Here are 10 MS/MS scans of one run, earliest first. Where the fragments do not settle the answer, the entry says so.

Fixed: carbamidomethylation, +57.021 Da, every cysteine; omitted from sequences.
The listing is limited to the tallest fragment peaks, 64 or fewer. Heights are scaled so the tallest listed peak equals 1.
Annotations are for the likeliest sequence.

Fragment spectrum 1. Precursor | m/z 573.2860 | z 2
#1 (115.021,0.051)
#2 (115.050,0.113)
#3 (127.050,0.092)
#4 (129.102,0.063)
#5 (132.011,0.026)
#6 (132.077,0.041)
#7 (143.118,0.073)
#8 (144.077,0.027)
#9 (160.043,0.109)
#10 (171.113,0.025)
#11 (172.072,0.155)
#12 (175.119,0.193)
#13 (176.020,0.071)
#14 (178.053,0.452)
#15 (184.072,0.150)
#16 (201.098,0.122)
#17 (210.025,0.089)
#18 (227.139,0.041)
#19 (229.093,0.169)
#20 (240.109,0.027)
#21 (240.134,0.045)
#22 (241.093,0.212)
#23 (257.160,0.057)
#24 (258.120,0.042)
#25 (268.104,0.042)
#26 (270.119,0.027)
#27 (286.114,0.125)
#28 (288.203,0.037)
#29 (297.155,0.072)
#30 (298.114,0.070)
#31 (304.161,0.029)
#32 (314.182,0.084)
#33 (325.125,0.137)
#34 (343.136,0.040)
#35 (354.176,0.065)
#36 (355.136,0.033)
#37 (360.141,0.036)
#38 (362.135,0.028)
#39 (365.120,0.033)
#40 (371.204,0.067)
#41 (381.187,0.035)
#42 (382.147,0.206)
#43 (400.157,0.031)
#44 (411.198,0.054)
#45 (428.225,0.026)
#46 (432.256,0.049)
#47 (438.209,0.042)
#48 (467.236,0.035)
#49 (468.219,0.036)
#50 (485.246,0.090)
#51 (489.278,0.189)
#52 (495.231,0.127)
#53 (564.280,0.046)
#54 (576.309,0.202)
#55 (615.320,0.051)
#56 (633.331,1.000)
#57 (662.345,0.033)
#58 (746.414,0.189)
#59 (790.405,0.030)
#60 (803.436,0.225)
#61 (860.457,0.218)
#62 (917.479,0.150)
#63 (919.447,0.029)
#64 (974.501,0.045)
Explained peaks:
ion	m/z
y6+	803.436
y7+ +G	860.457
y8+ +G	917.479
y9+ +G	974.501
b2+ +GG	115.050
b3+ +G	172.072
b4+ +G	229.093
b5+ +G	286.114
b6+ +G	343.136
y1-H2O+	129.102
b5-H2O+	268.104
b6-H2O+	325.125
a3+	144.077
a4+	201.098
a5+	258.120
parent-H2O++	564.280
Best candidate: GGGGGGDREQKK (confidence 60%)

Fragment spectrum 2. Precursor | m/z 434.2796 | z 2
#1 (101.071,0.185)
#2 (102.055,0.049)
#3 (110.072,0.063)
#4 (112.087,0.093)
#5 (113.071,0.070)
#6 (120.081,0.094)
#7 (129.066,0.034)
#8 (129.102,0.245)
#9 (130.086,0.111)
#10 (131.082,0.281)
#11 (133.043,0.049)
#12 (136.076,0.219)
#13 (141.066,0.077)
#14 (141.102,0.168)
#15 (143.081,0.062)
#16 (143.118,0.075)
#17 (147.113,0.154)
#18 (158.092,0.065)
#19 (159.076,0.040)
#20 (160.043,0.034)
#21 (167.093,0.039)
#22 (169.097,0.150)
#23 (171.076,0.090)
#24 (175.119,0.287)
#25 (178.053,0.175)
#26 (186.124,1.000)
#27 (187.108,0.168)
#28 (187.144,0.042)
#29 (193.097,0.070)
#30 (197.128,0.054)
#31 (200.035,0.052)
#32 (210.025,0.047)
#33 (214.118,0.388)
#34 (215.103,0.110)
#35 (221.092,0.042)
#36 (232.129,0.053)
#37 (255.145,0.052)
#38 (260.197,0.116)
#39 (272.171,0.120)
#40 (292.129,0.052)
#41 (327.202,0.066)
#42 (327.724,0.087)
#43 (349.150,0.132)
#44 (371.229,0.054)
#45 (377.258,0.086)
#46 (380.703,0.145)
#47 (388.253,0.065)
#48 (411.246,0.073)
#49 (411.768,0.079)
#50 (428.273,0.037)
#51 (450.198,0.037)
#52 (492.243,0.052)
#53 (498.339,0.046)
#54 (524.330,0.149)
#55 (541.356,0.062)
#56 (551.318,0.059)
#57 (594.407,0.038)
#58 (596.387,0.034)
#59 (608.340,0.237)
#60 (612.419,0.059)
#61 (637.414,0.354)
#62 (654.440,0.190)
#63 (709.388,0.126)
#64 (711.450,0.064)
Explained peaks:
ion	m/z
y1+ +R	175.119
y2+ +P	272.171
y3+ +R	428.273
y4+ +I	541.356
y5+ +I	654.440
y5++	327.724
b2+ +VN	214.118
b3+ +I	327.202
b5+ +IR	596.387
y1-NH3+	158.092
y2-NH3+	255.145
y3-NH3+	411.246
y4-NH3+	524.330
y5-NH3+	637.414
a2+	186.124
immonium R-NH3	112.087
Best candidate: VNIIRPR (confidence 40%)

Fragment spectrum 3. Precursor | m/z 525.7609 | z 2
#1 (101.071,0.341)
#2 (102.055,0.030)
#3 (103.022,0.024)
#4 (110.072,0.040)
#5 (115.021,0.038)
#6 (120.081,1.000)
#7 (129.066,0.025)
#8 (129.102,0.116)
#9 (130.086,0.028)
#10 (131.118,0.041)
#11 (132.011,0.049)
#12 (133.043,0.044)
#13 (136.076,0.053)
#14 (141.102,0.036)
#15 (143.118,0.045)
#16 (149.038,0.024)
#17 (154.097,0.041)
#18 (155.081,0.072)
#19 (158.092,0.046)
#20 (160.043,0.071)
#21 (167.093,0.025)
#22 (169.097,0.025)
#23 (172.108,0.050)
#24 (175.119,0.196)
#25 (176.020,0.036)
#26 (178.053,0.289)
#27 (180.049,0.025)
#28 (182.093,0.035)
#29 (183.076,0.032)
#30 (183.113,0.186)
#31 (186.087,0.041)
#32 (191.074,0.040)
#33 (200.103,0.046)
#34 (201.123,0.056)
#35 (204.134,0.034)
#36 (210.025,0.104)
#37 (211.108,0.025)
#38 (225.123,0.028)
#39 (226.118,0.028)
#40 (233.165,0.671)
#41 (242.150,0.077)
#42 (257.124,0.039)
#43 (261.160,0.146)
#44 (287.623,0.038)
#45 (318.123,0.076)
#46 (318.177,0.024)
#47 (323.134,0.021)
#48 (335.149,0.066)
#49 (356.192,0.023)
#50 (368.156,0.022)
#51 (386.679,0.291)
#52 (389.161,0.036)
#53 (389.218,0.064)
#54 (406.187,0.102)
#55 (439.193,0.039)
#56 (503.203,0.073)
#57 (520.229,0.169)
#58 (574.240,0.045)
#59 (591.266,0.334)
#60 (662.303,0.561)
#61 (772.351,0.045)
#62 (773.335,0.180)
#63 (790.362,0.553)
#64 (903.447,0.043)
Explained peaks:
ion	m/z
y1+ +R	175.119
y2+ +C	335.149
y3+ +A	406.187
y4+ +N	520.229
y5+ +A	591.266
y6+ +A	662.303
y7+ +Q	790.362
y8+ +L	903.447
b2+ +FL	261.160
b3+ +Q	389.218
y1-NH3+	158.092
y2-NH3+	318.123
y3-NH3+	389.161
y4-NH3+	503.203
y5-NH3+	574.240
y5-NH3++	287.623
y7-NH3+	773.335
a2+	233.165
internal-QA-CO	172.108
internal-AN	186.087
internal-QA	200.103
internal-LQ	242.150
internal-AAN	257.124
immonium Q	101.071
immonium F	120.081
immonium C(cam)	133.043
Best candidate: FLQAANACR (confidence 99%)
Formula: C44H71N15O13S
Error: -0.4 ppm
Organism: Macrostomum lignano
Order not fixed by the main ion series: none

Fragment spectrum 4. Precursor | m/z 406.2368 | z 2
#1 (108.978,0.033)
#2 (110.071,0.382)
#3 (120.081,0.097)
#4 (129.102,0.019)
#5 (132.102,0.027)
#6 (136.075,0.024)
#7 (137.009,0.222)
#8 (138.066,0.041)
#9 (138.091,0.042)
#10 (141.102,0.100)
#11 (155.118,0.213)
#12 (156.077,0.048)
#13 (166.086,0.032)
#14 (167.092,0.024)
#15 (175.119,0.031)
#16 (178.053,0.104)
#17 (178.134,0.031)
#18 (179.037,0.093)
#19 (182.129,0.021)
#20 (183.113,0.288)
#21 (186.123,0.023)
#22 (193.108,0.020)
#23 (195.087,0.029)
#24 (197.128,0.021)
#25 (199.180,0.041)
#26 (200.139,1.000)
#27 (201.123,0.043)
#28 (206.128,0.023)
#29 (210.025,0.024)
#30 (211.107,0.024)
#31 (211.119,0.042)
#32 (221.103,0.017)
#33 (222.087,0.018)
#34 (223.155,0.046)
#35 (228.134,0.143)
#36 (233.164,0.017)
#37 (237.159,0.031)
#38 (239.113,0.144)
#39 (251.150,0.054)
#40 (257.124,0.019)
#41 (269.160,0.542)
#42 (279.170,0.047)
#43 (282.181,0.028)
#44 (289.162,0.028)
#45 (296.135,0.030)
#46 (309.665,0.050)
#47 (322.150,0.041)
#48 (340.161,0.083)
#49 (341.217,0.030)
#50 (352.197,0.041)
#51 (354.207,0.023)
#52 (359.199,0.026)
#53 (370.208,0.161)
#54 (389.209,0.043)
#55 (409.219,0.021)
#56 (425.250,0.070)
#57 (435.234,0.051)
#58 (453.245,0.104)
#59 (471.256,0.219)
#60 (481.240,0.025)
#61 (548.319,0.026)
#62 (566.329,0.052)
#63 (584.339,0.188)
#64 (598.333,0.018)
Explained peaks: -
Best candidate: not identified

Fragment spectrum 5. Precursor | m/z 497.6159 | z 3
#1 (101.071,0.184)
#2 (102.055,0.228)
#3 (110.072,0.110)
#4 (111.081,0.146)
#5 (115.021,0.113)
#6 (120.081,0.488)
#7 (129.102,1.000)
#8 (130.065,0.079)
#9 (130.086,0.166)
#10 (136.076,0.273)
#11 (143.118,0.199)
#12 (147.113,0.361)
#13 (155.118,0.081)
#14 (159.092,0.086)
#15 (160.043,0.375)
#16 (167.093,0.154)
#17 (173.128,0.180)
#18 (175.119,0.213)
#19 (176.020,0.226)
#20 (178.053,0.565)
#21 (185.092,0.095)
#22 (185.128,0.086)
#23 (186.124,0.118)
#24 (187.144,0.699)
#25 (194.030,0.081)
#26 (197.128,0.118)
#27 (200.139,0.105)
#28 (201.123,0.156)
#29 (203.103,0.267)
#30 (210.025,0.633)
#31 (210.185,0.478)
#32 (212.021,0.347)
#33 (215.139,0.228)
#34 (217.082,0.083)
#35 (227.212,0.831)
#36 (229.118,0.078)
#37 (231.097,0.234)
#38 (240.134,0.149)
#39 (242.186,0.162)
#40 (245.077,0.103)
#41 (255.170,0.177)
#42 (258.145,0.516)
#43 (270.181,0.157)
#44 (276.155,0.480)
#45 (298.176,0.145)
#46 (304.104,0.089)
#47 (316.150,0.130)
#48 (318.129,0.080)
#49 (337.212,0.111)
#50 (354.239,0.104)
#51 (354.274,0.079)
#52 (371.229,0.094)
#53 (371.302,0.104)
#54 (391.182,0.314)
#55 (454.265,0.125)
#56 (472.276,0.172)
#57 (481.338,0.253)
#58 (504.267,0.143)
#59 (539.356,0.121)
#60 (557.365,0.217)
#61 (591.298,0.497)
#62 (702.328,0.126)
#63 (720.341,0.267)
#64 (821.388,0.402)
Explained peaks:
ion	m/z
y1+ +K	147.113
y2+ +E	276.155
y3+ +D	391.182
y4+ +L	504.267
y5+ +S	591.298
y6+ +E	720.341
y7+ +T	821.388
b2+ +IK	242.186
b5+ +LTT	557.365
y1-H2O+	129.102
y1-NH3+	130.086
y2-H2O+	258.145
y6-H2O+	702.328
b5-H2O+	539.356
b5-H2O++	270.181
internal-SLD	316.150
internal-TES	318.129
immonium E	102.055
Best candidate: IKLTTITESLDEK (confidence 99%)
Formula: C65H115N15O24
Error: +1.3 ppm
Organism: Macrostomum lignano
Order not fixed by the main ion series: I1-K2, L3-T5

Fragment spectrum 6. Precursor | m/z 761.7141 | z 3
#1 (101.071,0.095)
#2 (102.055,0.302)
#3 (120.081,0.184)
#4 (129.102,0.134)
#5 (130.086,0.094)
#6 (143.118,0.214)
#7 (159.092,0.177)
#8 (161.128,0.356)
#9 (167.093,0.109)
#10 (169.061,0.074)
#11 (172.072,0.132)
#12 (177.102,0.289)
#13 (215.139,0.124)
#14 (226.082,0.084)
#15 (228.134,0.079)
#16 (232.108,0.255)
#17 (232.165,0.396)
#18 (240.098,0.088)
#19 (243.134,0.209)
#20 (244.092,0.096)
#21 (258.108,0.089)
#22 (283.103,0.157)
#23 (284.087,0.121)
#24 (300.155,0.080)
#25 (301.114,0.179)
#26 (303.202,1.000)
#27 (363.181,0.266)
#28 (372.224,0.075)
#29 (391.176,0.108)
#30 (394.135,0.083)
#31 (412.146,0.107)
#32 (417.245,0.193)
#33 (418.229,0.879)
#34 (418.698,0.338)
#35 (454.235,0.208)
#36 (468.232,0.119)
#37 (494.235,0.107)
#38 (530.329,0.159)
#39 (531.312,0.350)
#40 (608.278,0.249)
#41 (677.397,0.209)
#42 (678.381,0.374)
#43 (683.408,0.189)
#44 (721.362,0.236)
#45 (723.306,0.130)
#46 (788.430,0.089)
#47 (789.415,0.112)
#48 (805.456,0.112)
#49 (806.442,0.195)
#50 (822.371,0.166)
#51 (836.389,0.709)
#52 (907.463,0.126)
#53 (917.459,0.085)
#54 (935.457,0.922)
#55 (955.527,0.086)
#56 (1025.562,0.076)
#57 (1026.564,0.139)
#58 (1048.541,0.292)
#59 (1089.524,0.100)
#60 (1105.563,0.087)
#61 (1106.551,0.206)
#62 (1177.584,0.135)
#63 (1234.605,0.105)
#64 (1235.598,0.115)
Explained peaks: -
Best candidate: not identified

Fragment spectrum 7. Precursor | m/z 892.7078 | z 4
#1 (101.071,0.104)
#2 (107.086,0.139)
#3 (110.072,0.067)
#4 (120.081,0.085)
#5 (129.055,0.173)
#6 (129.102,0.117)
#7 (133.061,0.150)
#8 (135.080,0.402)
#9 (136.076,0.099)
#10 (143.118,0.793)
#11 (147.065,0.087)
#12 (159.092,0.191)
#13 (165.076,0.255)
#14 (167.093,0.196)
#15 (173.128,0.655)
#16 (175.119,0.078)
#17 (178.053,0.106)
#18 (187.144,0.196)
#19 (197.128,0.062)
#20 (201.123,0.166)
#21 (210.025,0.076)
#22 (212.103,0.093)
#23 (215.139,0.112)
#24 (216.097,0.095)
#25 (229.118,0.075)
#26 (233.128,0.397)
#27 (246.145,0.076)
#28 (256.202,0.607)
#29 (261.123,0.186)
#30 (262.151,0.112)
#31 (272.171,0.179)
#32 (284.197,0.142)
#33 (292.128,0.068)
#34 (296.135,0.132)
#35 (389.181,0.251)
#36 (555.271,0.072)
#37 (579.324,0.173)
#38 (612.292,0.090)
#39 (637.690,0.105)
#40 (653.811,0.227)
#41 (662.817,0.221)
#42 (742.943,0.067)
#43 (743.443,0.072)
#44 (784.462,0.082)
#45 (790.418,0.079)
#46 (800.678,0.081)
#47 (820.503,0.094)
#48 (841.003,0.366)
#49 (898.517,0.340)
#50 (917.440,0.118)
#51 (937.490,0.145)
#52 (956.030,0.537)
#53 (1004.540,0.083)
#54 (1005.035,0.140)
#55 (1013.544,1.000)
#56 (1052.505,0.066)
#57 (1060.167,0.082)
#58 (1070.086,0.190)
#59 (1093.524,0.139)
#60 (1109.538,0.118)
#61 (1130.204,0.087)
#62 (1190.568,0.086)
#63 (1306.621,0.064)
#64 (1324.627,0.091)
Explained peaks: -
Best candidate: no confident match

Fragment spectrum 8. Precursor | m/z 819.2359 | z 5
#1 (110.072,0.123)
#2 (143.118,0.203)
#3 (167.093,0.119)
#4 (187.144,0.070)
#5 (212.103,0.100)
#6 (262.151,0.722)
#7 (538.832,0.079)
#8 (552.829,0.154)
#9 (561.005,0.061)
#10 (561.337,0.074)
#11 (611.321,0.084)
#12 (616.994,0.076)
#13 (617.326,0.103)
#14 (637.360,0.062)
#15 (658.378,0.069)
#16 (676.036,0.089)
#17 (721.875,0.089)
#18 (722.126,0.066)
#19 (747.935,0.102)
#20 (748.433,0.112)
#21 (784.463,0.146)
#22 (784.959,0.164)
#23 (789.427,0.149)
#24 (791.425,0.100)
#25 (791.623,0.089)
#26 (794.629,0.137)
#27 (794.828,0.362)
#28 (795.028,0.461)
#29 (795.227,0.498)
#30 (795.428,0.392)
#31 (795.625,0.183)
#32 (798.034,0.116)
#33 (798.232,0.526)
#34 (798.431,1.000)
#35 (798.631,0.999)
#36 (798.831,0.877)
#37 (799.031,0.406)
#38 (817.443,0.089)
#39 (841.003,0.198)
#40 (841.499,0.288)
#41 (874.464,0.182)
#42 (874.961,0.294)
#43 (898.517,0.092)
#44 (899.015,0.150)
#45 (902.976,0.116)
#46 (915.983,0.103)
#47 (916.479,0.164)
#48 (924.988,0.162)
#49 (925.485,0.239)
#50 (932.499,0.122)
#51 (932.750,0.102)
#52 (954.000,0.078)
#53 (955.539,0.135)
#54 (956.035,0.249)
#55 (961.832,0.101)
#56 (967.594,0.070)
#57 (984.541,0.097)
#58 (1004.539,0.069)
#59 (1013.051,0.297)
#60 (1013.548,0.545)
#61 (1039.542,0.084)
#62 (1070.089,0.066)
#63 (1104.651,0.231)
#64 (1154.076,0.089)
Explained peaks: -
Best candidate: not identified

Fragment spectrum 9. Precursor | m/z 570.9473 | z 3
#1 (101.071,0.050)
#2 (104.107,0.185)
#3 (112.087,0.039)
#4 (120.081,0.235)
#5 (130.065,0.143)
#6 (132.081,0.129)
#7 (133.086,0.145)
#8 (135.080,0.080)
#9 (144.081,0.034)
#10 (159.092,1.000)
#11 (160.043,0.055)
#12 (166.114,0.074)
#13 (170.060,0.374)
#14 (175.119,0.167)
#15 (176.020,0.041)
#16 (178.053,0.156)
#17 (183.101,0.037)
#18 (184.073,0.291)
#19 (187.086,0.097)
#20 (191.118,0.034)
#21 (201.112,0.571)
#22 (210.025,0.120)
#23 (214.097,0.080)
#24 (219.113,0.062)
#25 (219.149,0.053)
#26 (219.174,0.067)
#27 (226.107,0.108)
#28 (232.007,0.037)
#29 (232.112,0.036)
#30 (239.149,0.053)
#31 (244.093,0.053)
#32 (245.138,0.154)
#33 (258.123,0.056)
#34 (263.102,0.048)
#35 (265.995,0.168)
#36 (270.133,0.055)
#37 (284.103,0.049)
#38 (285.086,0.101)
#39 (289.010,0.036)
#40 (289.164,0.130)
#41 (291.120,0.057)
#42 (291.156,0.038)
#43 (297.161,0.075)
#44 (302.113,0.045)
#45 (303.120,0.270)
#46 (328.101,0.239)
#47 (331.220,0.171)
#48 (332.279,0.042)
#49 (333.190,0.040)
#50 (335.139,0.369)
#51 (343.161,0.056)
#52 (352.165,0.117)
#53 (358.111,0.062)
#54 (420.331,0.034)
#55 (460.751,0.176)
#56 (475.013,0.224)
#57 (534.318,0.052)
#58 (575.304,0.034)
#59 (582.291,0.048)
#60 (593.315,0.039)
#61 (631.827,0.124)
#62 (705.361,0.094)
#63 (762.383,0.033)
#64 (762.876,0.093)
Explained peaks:
ion	m/z
y1+ +R	175.119
y2+ +R	331.220
y2++	166.114
y4+ +FD	593.315
y4++	297.161
y7++ +VLD	460.751
y9++ +QD	582.291
y10++ +V	631.827
y11++ +F	705.361
y12++ +D	762.876
b2+ +WD	302.113
y4-H2O+	575.304
b2-H2O+	284.103
internal-VQD	343.161
immonium Q	101.071
immonium R-NH3	112.087
immonium F	120.081
immonium W	159.092
Best candidate: WDFVQDVLDFDRR (confidence 98%)
Formula: C78H111N21O23
Error: +2.3 ppm
Order not fixed by the main ion series: Q5-D6, V7-D9, F10-D11

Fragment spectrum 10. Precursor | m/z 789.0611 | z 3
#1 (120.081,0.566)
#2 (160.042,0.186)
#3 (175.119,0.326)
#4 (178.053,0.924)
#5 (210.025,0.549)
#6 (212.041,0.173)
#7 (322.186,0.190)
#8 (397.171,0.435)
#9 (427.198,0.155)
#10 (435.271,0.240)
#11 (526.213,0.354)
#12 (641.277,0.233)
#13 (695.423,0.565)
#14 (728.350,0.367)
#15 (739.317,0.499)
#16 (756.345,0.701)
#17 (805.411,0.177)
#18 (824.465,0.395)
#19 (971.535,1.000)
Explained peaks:
ion	m/z
y1+ +R	175.119
y2+ +F	322.186
y3+ +I	435.271
y5+ +FI	695.423
y6+ +E	824.465
y7+ +F	971.535
y13++	805.411
b6+	756.345
b7++ +P	427.198
b11++	641.277
b6-NH3+	739.317
a6+	728.350
internal-PPSD	397.171
internal-PPSDE	526.213
immonium F	120.081
Best candidate: QCDRPVPPSDEIFEFIIFR (confidence 99%)
Formula: C108H161N27O31S
Error: +1.8 ppm
Organism: Macrostomum lignano
Order not fixed by the main ion series: Q1-V6, P8-E11, F15-I16

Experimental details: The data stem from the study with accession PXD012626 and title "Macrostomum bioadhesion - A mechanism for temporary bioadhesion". The origin of the sample is Macrostomum lignano. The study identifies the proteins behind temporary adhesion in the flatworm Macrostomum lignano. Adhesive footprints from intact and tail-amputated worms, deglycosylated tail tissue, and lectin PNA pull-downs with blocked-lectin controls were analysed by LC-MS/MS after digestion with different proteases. The sample: strain: DV1; material: adhesive footprints. Cleaved with trypsin. Note that the data were acquired on Q Exactive with HCD fragmentation.